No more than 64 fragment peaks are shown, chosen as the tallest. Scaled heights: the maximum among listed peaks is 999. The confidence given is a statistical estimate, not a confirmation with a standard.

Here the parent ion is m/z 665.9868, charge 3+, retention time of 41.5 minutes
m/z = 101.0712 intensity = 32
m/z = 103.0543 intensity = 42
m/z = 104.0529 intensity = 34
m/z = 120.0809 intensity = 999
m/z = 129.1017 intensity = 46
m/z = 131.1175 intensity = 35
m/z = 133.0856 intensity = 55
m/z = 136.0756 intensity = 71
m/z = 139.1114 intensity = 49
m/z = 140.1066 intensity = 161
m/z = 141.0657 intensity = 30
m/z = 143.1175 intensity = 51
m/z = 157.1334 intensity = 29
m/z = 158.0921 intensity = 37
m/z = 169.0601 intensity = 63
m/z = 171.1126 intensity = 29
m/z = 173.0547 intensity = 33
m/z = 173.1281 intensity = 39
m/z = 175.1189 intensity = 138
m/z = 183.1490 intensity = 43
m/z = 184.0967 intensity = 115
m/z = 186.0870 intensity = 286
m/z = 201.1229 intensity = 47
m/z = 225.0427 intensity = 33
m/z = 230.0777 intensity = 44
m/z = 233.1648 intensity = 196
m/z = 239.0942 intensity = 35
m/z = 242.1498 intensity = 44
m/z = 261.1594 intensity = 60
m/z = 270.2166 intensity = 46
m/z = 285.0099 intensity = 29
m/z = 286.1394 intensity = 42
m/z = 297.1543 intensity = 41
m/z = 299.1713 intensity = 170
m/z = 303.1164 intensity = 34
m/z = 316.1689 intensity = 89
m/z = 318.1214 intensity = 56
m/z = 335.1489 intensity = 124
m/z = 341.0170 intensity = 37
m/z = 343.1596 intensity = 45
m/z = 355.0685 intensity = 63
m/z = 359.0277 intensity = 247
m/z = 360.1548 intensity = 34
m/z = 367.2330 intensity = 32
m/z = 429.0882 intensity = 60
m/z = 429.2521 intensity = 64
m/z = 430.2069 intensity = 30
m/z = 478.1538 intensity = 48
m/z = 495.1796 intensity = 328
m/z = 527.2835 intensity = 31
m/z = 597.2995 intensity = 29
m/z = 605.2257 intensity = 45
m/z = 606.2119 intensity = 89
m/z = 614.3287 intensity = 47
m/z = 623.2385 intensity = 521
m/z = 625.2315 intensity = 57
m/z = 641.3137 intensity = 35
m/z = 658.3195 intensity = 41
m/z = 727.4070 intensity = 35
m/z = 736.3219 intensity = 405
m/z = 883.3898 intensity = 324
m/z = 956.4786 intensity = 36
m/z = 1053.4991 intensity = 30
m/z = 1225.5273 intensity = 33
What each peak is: immonium Q (101.0712), immonium M (104.0529), immonium F (120.0809), LG-CO internal (143.1175), a2 (158.0921), b2-NH3 (169.0601), LG internal (171.1126), GD internal (173.0547), y1 (175.1189), b2 (186.0870), GDG internal (230.0777), LF-CO internal (233.1648), LQ internal (242.1498), LF internal (261.1594), LGD internal (286.1394), b3 (299.1713), y2-NH3 (318.1214), y2 (335.1489), LGDG internal (343.1596), y5-NH3++ (360.1548), b4 (430.2069), y3-NH3 (478.1538), y3 (495.1796), y4-H2O (605.2257), y4-NH3 (606.2119), y4 (623.2385), b5 (658.3195), y5 (736.3219), y6 (883.3898), y8 (1053.4991)
Interpretation: ANIMK(succ)LGDGLFLQC(cam)C(cam)R (confidence 99%)
PTMs: succinylation on K5, carbamidomethylation on C14 and carbamidomethylation on C15
Chemical formula: C84H138N24O26S3
Calculated mass: 1994.9376 Da
Error: +0.5 ppm
Intensity explained: 70%
Species: Mus musculus
Measured neutral mass: 1994.939 Da
Residues whose order the peaks leave open: A1-N2, L6-D8, G9-L10

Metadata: Species sampled: Mus musculus. Sample conditions: strain: C57BL/6; material: brain tissue; treatment: sham (saline injection); time: 3 days after surgery; extract: succinyllysine-enriched peptides. Digestion protease: trypsin. The spectra come from Q Exactive HF, and fragmentation was by HCD.